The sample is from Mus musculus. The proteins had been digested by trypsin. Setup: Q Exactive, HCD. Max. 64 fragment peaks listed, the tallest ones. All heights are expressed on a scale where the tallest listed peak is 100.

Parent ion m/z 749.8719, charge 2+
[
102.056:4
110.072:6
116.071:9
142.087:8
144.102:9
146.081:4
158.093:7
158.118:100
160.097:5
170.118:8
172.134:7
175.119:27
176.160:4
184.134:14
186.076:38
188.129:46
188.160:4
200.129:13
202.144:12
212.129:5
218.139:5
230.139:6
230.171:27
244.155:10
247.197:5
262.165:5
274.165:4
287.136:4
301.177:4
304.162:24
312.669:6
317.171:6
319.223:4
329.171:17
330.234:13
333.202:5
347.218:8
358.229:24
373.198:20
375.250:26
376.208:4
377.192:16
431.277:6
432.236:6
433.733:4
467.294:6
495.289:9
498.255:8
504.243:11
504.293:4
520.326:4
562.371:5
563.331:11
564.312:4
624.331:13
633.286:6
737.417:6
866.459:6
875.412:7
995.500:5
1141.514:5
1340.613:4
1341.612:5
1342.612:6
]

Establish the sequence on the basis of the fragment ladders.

The precursor m/z of 749.8719 at charge 2+ translates to a neutral mass of 1497.729 Da.

The y-ion series, read from the C-terminus, with a start of 19.018 (water plus a proton):
y1 175.119: +156.101 = R
y2 304.162: +129.043 = E
y4 504.243: +200.081 = possibly A + E
y5 633.286: +129.043 = E
y7 875.412: +242.126 = possibly E + L/I
y9 1141.514: +266.102 = possibly E + H
End of the y ladder to MH+: 357.22 = Q with the terminal +229.16

Series: b; read from: N-terminus; start: a proton (1.007):
b1 358.229: +357.222 = Q with the terminal +229.16
b2 495.289: +137.060 = H
b3 624.331: +129.042 = E
b4 737.417: +113.086 = L/I
b5 866.459: +129.042 = E
b6 995.500: +129.041 = E

From these steps alone: [+229.1629]-QHELEE<200.081>ER. I and L are not distinguished.

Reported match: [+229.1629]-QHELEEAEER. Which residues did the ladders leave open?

Gap 200.081 -> AE (200.080)
Whole peptide: calculated 1497.726 Da, measured 1497.729.

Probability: 99%
Fragment assignments: 230.17 = whole tag, 175.12 = y1, 304.16 = y2, 358.23 = b1, 330.23 = a1, 624.33 = b3, 504.24 = y4, 495.29 = b2, 498.26 = b6++, 875.41 = y7, 158.09 = y1-NH3, 737.42 = b4, 467.29 = a2, 866.46 = b5, 110.07 = imm(H), 633.29 = y5, 1141.51 = y9, 995.50 = b6, 102.06 = imm(E), 433.73 = b5++, 287.14 = y2-NH3